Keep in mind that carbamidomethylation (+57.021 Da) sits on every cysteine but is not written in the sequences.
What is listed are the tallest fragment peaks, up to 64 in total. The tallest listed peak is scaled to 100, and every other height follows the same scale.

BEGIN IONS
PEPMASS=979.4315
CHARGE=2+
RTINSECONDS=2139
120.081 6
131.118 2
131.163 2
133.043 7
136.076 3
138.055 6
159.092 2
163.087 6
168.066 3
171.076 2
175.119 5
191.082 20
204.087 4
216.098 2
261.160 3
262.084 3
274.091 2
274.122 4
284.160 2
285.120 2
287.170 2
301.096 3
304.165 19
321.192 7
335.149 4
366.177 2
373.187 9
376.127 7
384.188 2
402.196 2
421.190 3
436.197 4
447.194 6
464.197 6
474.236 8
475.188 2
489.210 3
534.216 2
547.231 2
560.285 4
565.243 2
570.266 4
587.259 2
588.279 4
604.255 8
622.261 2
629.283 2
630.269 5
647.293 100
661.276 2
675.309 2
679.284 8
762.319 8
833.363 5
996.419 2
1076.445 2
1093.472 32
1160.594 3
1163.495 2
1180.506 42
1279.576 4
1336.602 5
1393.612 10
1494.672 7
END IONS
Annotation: 175.119 (y1 +R), 335.149 (y2 +C), 436.197 (y3 +T), 647.293 (y5 +PN), 762.319 (y6 +D), 833.363 (y7 +A), 996.419 (y8 +Y), 1093.472 (y9 +P), 1180.506 (y10 +S), 1279.576 (y11 +V), 1336.602 (y12 +G), 1393.612 (y13 +G), 1494.672 (y14 +T), 191.082 (b1 +[+43.0058]-F), 304.165 (b2 +L), 464.197 (b3 +C), 565.243 (b4 +T), 622.261 (b5 +G), 679.284 (b6 +G), 629.283 (y5-H2O), 630.269 (y5-NH3), 1076.445 (y9-NH3), 604.255 (b5-H2O), 661.276 (b6-H2O), 163.087 (a1), 216.098 (NT internal), 262.084 (CT internal), 274.122 (LC internal), 284.160 (VSP internal), 376.127 (NTC internal), 120.081 (imm. F), 133.043 (imm. C(cam)), 136.076 (imm. Y)
Peptide call: [+43.0058]-FLCTGGVSPYADPNTCR, high, 90%
Chemical formula: C82H124N24O28S2 | Calculated monoisotopic mass: 1956.8458 Da | Precursor mass error: +1.3 ppm | Intensity explained: 77% | Bonds covered: 15 of 16 | Taxon: Homo sapiens

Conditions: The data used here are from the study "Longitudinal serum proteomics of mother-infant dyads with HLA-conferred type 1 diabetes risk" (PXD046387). The sample was prepared from Homo sapiens. The sample: material: serum; clinical group: HLA-conferred type 1 diabetes risk; time: time of delivery. The digesting enzyme was trypsin. The fragmentation method was HCD, and the measurements were made on Q Exactive HF.